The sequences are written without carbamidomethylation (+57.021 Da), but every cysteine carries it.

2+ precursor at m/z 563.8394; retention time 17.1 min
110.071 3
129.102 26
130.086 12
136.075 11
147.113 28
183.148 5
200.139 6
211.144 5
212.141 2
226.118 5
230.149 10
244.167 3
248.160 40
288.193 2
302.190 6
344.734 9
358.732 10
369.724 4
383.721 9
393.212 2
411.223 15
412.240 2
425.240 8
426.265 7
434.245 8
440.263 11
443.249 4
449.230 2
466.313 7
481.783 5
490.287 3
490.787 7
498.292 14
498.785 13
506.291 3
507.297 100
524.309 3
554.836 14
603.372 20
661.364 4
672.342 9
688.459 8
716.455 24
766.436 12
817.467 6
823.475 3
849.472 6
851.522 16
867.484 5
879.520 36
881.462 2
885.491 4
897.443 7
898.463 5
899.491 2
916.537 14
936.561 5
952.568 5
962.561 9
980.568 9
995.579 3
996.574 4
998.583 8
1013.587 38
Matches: {"IPVRHLYTK": 0.99}
PTMs: none
Theoretical neutral mass: 1125.6659 Da
Matched intensity: 81%
Bonds covered: 8 of 8
Neutral mass: 1125.664 Da
Identified fragments: [(147.113, "y1 +K"), (248.160, "y2 +T"), (411.223, "y3 +Y"), (524.309, "y4 +L"), (661.364, "y5 +H"), (817.467, "y6 +R"), (916.537, "y7 +V"), (1013.587, "y8 +P"), (507.297, "y8²⁺"), (211.144, "b2 +IP"), (466.313, "b4 +VR"), (603.372, "b5 +H"), (302.190, "b5²⁺"), (716.455, "b6 +L"), (358.732, "b6²⁺"), (879.520, "b7 +Y"), (440.263, "b7²⁺"), (980.568, "b8 +T"), (490.787, "b8²⁺"), (129.102, "y1-H2O"), (130.086, "y1-NH3"), (230.149, "y2-H2O"), (393.212, "y3-H2O"), (506.291, "y4-H2O"), (995.579, "y8-H2O"), (498.292, "y8-H2O²⁺"), (498.785, "y8-NH3²⁺"), (962.561, "b8-H2O"), (481.783, "b8-H2O²⁺"), (183.148, "a2"), (688.459, "a6"), (851.522, "a7"), (952.568, "a8"), (554.836, "parent-H2O²⁺"), (490.287, "int PVRH"), (766.436, "int PVRHLY"), (110.071, "imm(H)"), (136.075, "imm(Y)")]

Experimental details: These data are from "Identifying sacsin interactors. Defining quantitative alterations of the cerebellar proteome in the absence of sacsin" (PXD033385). Organisms in this study: Homo sapiens and Mus musculus. Experimental condition: strain: C57BL/6; material: cerebellum; genotype: wild type; extract: whole tissue lysate (8 M urea); method: Orbitrap Exploris 480. Digested with trypsin. MS/MS fragmentation: HCD.